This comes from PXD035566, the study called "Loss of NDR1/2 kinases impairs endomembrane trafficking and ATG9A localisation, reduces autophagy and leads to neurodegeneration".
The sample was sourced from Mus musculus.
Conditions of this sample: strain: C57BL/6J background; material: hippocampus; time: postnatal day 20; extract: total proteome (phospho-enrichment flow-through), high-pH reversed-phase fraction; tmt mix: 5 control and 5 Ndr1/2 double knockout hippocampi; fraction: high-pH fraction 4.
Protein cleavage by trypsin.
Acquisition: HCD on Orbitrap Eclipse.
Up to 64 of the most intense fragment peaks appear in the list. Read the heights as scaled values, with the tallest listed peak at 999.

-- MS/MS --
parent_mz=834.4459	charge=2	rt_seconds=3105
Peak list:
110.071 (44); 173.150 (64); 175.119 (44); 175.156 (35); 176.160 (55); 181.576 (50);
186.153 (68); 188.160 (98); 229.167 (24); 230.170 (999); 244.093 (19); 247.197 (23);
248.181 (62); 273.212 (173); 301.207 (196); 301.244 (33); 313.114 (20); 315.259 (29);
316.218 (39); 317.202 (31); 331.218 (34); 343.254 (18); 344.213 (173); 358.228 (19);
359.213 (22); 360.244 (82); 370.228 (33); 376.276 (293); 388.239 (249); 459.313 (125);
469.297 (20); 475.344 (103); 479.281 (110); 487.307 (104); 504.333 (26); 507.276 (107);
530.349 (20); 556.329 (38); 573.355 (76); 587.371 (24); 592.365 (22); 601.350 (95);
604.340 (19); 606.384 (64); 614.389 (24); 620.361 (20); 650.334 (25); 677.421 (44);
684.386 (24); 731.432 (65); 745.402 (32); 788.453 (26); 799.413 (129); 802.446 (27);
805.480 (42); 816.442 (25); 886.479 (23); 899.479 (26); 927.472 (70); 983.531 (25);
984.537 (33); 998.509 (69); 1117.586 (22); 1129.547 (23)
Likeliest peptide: (tmt)-ASVNM(ox)DQAMVK(tmt)
Reliability: 99%
Modifications: a TMT 6/10/11-plex tag on the N-terminus, oxidation on M5 and a TMT 6/10/11-plex tag on K11
Chemical formula: C64[13C]8H124N16[15N]2O22S2
Precursor error: -0.9 ppm
Species: Mus musculus
Order not shown by the fragments: M5-D6
Matched peaks: y1+ (376.276), y2+ (475.344), y3+ (606.384), y4+ (677.421), y5+ (805.480), b1+ (301.207), b2+ (388.239), b3+ (487.307), b4+ (601.350), y5-NH3+ (788.453), y8-CH4SO+ (1117.586), b2-H2O+ (370.228), b3-H2O+ (469.297), b5-CH4SO+ (684.386), b6-CH4SO+ (799.413), b7-CH4SO+ (927.472), b8-CH4SO+ (998.509), b9-CH4SO+ (1129.547), a1+ (273.212), a2+ (360.244), a3+ (459.313), a4+ (573.355), precursor-CH4SO++ (802.446), tag ion (230.170)